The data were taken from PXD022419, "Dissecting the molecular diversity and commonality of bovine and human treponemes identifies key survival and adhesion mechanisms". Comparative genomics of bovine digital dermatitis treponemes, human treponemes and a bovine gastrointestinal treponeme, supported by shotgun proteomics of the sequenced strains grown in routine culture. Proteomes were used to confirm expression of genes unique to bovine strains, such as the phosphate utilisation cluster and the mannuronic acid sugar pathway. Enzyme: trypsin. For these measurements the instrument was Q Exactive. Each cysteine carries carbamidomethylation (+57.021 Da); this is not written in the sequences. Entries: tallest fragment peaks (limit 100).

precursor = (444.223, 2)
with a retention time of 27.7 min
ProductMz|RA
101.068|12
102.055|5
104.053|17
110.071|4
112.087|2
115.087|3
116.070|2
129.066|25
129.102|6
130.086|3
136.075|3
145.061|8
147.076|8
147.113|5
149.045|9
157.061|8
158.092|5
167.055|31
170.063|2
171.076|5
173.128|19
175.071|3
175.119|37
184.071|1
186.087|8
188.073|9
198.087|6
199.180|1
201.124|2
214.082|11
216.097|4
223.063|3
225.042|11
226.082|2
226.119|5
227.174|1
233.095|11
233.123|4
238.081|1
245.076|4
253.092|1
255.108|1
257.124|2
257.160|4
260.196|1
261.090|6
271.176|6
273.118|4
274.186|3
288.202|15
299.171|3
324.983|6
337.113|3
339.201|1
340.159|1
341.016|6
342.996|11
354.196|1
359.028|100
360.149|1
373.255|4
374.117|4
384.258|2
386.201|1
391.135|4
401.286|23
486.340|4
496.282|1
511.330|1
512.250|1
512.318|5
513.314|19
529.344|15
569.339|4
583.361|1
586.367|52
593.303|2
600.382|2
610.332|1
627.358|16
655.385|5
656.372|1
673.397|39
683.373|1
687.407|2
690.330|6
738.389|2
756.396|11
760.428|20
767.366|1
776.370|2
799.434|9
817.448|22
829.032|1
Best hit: MENPQIR
Reliability: 98%
Modifications: none; Formula: C36H62N12O12S; Monoisotopic mass: 886.4331 Da; Explained intensity: 20%; Bond coverage: 5 of 6; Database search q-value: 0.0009; Neutral mass: 886.431 Da
Ion assignments: 175.12: y1 +R; 288.20: y2 +I; 513.31: y4 +PQ; 257.16: y4(2+); 627.36: y5 +N; 756.40: y6 +E; 261.09: b2 +ME; 158.09: y1-NH3; 271.18: y2-NH3; 496.28: y4-NH3; 610.33: y5-NH3; 738.39: y6-H2O; 233.10: a2; 102.06: immonium E; 104.05: immonium M; 112.09: immonium R-NH3
Likely also present: AGSSGQLLR, charge 2, m/z 444.75; its peaks: 129.07: b2; 216.10: b3; 360.15: b5; 401.29: y3; 529.34: y4; 586.37: y5; 673.40: y6; 760.43: y7; 817.45: y8